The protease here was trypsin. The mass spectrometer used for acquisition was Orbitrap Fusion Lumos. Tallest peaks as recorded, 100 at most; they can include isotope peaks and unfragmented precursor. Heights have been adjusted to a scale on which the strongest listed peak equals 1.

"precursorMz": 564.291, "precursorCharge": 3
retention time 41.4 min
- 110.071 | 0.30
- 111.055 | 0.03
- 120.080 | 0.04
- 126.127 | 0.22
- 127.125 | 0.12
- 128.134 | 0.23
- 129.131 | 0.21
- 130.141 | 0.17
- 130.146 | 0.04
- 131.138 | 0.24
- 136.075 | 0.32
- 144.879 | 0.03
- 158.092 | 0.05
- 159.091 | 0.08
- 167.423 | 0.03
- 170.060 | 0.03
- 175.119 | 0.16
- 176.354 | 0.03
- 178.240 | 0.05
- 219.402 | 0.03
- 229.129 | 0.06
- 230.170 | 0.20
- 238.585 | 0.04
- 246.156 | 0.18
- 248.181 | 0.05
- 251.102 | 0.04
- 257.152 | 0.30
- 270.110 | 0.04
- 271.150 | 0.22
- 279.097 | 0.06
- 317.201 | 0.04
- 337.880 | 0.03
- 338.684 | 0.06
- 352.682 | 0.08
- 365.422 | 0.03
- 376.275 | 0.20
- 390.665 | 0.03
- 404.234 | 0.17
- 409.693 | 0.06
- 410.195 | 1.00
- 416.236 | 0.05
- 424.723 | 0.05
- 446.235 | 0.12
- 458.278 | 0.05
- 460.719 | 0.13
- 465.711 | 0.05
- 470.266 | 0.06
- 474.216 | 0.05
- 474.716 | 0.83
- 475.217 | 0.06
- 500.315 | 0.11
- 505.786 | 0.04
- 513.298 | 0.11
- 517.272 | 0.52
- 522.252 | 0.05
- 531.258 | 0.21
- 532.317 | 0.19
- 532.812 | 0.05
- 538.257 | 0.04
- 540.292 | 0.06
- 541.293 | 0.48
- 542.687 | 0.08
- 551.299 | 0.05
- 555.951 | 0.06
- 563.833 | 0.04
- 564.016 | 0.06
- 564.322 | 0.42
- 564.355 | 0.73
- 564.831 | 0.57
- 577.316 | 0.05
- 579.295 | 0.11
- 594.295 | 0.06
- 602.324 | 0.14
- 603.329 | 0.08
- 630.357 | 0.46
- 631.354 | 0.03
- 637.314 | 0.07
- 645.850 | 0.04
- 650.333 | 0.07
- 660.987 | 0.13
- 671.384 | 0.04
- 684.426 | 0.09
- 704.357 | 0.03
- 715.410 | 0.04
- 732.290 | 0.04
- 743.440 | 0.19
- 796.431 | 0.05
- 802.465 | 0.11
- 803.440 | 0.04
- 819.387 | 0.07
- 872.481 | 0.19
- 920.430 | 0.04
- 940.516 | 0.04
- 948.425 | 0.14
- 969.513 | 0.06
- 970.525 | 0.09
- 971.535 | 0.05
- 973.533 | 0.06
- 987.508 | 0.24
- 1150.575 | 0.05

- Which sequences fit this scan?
  (tmt)-SSHYDELLAAEAR - 0.99

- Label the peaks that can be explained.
  110.071 [imm. H] | 126.127 [reporter ion] | 127.125 [reporter ion] | 128.134 [reporter ion] | 129.131 [reporter ion] | 130.141 [reporter ion] | 130.146 [reporter ion] | 131.138 [reporter ion] | 136.075 [imm. Y] | 158.092 [y1-NH3] | 175.119 [y1] | 229.129 [y2-NH3] | 230.170 [whole tag] | 246.156 [y2] | 251.102 [internal YD-CO] | 271.150 [b3²⁺] | 279.097 [internal YD] | 317.201 [b1] | 352.682 [b4²⁺] | 404.234 [b2] | 410.195 [b5²⁺] | 446.235 [y4] | 465.711 [b6-H2O²⁺] | 474.716 [b6²⁺] | 475.217 [b6²⁺ 13C] | 513.298 [a3] | 517.272 [y5] | 522.252 [b7-H2O²⁺] | 531.258 [b7²⁺] | 541.293 [b3] | 630.357 [y6] | 631.354 [y6 13C] | 704.357 [b4] | 743.440 [y7] | 819.387 [b5] | 872.481 [y8] | 920.430 [a6] | 948.425 [b6] | 987.508 [y9] | 1150.575 [y10]

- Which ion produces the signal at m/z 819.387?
  The ion observed at m/z 819.387 is b5. It represents the first 5 residues (SSHYD), charge 1+.

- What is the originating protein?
  Staphylococcal nuclease domain-containing protein (SND1, A0ABI7WSD9), residues 473 to 485.

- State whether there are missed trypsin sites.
  The peptide contains none.